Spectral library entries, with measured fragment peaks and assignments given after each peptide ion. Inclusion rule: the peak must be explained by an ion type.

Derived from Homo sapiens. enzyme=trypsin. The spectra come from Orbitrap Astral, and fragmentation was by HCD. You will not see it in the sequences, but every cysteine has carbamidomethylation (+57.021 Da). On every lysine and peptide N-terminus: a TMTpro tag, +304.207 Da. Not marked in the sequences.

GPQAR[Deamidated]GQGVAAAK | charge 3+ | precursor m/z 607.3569
186.087 25 GQ internal
228.134 12 GVA internal
243.110 18 GQG internal
362.235 62 b1
399.723 22 b5-NH3^2
428.236 17 b6-NH3^2
451.317 76 y1
520.773 84 b8-NH3^2
522.355 100 y2
529.286 21 b8^2
559.353 15 a3
587.346 28 b3
593.394 72 y3
658.384 63 b4
664.429 99 y4
798.439 51 b5-NH3
815.465 14 b5
820.520 24 y6
872.491 37 b6
983.512 13 b7-NH3
1040.540 27 b8-NH3
Confidence: 90%

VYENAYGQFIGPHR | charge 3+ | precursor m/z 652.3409
110.071 68 imm H
136.076 100 imm Y
175.119 52 y1
404.283 40 b1
449.223 20 y4-NH3
579.336 23 y5
696.385 33 b3
810.428 33 b4
854.473 24 y7
881.472 50 b5
894.464 12 y8-NH3
911.488 62 y8
1074.552 20 y9
Confidence: 99%